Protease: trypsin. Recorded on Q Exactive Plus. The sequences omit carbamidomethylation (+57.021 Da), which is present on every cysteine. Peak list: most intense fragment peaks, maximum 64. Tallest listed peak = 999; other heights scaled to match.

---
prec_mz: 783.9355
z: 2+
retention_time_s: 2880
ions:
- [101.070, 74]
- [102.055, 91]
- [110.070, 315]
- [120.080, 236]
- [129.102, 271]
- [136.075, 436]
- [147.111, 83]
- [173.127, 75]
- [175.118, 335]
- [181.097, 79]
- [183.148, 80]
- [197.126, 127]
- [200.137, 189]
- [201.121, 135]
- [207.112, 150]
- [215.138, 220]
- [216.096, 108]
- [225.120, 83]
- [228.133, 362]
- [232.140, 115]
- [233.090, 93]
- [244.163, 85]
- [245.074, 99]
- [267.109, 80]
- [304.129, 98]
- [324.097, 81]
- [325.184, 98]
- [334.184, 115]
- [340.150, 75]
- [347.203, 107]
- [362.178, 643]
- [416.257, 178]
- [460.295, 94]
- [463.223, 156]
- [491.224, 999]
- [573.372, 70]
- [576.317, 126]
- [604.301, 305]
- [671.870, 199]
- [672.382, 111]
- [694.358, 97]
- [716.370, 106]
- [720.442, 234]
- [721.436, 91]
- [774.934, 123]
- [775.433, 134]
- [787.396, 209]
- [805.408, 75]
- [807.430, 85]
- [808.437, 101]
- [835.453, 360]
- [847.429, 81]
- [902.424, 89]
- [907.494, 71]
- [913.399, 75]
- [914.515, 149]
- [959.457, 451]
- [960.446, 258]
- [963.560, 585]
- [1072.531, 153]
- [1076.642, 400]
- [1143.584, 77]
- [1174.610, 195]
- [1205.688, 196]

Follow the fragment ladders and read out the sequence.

The precursor ion at m/z 783.9355 carries charge 2+, so its neutral mass is 1565.856 Da.

y ladder, read from the C-terminal end, beginning with water plus a proton (19.018):
y1 175.118: +156.100 = R
y3 347.203: +172.085 = a gap consistent with A + T
y4 460.295: +113.092 = L/I
y5 573.372: +113.077 = L/I
y6 720.442: +147.070 = F
y7 835.453: +115.011 = D
y8 963.560: +128.107 = K
y9 1076.642: +113.082 = L/I
y10 1205.688: +129.046 = E
Going from the last y ion to the whole peptide (MH+): 361.18 = a stretch of undetermined residues

For the b series, read from the N-terminus and start from a proton (1.007):
b 225.120: +224.113 = a stretch of undetermined residues
b 362.178: +137.058 = H
b 491.224: +129.046 = E
b 604.301: +113.077 = L/I
b 847.429: +243.128 = a gap consistent with D + K, or R + S

From these steps alone: [gap 224.113]HELKDFLL[gap 172.085]R. Leu and Ile weigh the same, so both are written L.

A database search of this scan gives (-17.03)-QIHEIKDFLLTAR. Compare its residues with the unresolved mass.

Gap 224.113 -> (-17.03)-QI (224.116)
Gap 172.085 -> TA (172.085)
Peptide mass: 1565.857 Da (calculated).

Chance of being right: 99%
Fragment ions: 101.070: immonium Q; 102.055: immonium E; 110.070: immonium H; 120.080: immonium F; 175.118: y1; 197.126: a2; 207.112: b2-H2O; 215.138: int LT; 225.120: b2; 267.109: int HE; 334.184: a3; 347.203: y3; 362.178: b3; 460.295: y4; 491.224: b4; 573.372: y5; 604.301: b5; 671.870: y11^2; 720.442: y6; 774.934: p-H2O^2; 775.433: p-NH3^2; 835.453: y7; 847.429: b7; 963.560: y8; 1076.642: y9; 1205.688: y10